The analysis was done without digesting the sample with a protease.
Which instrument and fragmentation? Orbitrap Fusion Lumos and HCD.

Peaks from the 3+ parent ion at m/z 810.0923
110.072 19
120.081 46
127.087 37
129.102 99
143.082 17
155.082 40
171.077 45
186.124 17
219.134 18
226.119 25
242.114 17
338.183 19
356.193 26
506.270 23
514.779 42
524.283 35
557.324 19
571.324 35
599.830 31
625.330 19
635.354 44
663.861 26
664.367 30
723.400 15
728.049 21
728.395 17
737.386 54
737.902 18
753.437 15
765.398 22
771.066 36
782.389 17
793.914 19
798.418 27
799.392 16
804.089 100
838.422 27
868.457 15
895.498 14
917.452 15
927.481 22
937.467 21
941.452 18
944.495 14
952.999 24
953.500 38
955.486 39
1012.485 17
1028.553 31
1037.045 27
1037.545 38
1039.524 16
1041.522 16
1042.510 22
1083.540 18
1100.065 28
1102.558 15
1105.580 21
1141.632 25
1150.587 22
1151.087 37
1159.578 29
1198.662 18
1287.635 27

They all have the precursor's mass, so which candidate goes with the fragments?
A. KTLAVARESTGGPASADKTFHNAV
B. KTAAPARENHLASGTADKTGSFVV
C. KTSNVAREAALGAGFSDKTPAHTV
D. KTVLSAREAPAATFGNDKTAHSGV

KTSNVAREAALGAGFSDKTPAHTV, labeled C. Matched b and y ions per candidate: 2 for A, 2 for B, 25 for C and 2 for D.

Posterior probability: 0.99
Ions assigned: y2 219.134, y3 356.193, y5 524.283, y6 625.330, y7 753.437, y8 868.457, y9 955.486, y10 1102.558, y11 1159.578, y13 1287.635, y22^2 1100.065, y23^2 1150.587, b10 1028.553, b10^2 514.779, b11 1141.632, b11^2 571.324, b12 1198.662, b12^2 599.830, b13^2 635.354, b14^2 663.861, b15^2 737.386, b17^2 838.422, b19^2 952.999, b21^2 1037.045, b22^2 1105.580, y3-H2O 338.183, y5-H2O 506.270, y9-H2O 937.467, b15-H2O^2 728.395, b19-NH3^2 944.495, precursor-H2O^3 804.089, AA internal 143.082, H immonium 110.072, F immonium 120.081, b14^2 13C 664.367, b19^2 13C 953.500, b21^2 13C 1037.545, y23^2 13C 1151.087